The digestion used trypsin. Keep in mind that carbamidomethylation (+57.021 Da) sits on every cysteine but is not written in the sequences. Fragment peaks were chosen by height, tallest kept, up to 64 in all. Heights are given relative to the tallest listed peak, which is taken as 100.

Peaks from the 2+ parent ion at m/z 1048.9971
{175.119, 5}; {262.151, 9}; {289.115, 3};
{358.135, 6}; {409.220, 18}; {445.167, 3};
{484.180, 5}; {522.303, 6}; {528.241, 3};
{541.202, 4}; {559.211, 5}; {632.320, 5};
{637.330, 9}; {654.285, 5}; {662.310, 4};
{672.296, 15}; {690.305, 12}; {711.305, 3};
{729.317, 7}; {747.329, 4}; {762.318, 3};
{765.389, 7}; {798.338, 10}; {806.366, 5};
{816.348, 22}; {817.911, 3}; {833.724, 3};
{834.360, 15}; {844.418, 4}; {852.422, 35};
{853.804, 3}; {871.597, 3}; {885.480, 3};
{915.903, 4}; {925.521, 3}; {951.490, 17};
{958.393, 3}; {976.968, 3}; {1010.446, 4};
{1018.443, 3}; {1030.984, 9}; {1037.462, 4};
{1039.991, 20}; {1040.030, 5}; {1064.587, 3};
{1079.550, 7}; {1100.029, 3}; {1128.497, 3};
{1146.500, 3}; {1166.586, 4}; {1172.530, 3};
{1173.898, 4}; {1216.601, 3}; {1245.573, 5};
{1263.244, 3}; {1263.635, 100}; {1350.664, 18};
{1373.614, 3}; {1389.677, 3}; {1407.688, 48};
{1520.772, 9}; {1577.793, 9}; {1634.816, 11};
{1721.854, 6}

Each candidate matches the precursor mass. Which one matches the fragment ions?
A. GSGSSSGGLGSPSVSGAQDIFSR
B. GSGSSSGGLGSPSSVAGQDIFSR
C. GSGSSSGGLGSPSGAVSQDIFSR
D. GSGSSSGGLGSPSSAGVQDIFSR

Option C, GSGSSSGGLGSPSGAVSQDIFSR.

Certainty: 99%
Fragment assignments: 175.12 = y1, 262.15 = y2, 289.12 = b4, 358.14 = b5-18, 409.22 = y3, 445.17 = b6-18, 522.30 = y4, 559.21 = b8-18, 632.32 = y12^2, 637.33 = y5, 662.31 = a9, 672.30 = b9-18, 690.31 = b9, 729.32 = b10-18, 747.33 = b10, 765.39 = y6, 806.37 = a11, 816.35 = b11-18, 817.91 = y17^2, 834.36 = b11, 852.42 = y7, 951.49 = y8, 976.97 = y21^2, 1018.44 = b13, 1039.99 = precursor-18^2, 1079.55 = y10, 1128.50 = b15-18, 1146.50 = b15, 1166.59 = y11, 1245.57 = b16, 1263.64 = y12, 1350.66 = y13, 1389.68 = y14-18, 1407.69 = y14, 1520.77 = y15, 1577.79 = y16, 1634.82 = y17, 1721.85 = y18